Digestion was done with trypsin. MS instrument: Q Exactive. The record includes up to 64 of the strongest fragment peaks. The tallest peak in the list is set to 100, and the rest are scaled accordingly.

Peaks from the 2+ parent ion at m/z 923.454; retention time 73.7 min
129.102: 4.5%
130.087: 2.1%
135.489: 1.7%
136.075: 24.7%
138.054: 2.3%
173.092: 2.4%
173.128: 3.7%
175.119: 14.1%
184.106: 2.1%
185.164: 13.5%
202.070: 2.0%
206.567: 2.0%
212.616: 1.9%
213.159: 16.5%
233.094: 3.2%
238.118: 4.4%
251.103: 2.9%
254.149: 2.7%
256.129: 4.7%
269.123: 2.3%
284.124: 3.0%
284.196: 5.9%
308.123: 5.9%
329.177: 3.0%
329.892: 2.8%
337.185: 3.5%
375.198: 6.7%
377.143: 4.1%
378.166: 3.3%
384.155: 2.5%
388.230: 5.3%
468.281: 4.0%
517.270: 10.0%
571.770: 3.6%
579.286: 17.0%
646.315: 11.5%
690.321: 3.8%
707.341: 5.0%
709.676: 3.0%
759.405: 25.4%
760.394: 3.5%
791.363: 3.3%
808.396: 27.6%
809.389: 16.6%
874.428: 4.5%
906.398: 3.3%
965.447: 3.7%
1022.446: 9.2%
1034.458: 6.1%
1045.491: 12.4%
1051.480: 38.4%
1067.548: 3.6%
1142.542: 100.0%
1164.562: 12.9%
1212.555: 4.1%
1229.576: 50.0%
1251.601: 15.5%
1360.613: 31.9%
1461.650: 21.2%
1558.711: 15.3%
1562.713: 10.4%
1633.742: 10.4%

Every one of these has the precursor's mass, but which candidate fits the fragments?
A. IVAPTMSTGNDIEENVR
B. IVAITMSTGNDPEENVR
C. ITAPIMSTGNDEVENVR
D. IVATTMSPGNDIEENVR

(D)

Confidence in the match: 0.99
Peak assignments:
173.092	internal AT
175.119	y1
185.164	a2
213.159	b2
233.094	internal TM
269.123	internal PGN
284.196	b3
388.230	y3
468.281	b5-18
517.270	y4
571.770	y10(2+)
646.315	y5
759.405	y6
874.428	y7
1045.491	y9
1142.542	y10
1212.555	y11-17
1229.576	y11
1360.613	y12
1461.650	y13
1562.713	y14
1633.742	y15